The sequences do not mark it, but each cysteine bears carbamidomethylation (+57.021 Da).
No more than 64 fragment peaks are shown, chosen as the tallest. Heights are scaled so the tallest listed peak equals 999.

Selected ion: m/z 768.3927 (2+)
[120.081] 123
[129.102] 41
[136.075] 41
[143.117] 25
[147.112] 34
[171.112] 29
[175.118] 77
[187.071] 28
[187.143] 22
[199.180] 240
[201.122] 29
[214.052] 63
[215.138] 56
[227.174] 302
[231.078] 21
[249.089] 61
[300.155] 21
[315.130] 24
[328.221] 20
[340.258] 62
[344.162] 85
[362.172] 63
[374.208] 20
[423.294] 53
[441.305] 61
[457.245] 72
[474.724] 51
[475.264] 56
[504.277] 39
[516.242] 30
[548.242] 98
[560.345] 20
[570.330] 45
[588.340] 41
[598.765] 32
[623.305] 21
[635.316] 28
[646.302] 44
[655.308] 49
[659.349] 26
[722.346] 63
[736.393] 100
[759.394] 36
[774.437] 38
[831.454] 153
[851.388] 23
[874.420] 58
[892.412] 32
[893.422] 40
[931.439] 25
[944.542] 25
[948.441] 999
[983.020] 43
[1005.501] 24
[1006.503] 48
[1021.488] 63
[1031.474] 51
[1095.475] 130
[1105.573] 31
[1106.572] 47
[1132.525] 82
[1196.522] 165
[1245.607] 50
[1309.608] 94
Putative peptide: LILTM(+15.99)PESMSLER
Probability correct: 50%
Other possibilities: LILTM(+15.99)PESMSIER (50%)
Leucine and isoleucine cannot be told apart here.
Observed mass: 1534.771 Da
Interpreted peaks (first sequence): 175.118 = y1, 504.277 = y4, 635.316 = y5, 722.346 = y6, 851.388 = y7, 948.441 = y8, 474.724 = y8++, 1095.475 = y9, 548.242 = y9++, 1196.522 = y10, 598.765 = y10++, 1309.608 = y11, 655.308 = y11++, 227.174 = b2, 340.258 = b3, 441.305 = b4, 588.340 = b5, 1031.474 = y9-CH4SO, 516.242 = y9-CH4SO++, 1132.525 = y10-CH4SO, 1245.607 = y11-CH4SO, 623.305 = y11-CH4SO++, 646.302 = y11-H2O++, 423.294 = b4-H2O, 570.330 = b5-H2O, 199.180 = a2, 560.345 = a5, 736.393 = precursor-CH4SO++, 187.143 = int LT-CO, 201.122 = int SL, 215.138 = int LT, 231.078 = int TM(+15.99)-H2O, 249.089 = int TM(+15.99), 328.221 = int ILT, 344.162 = int LTM(+15.99)-H2O, 362.172 = int LTM(+15.99)

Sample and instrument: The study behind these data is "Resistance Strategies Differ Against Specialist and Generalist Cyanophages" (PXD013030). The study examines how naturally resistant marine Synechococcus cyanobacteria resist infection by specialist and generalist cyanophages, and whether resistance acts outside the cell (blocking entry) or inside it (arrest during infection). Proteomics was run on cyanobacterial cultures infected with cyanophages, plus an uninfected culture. Sample conditions: organism: Synechococcus; treatment: cyanophage infection. Proteolytic enzyme: trypsin. The peptide ions were fragmented by HCD; the mass spectrometer was Q Exactive.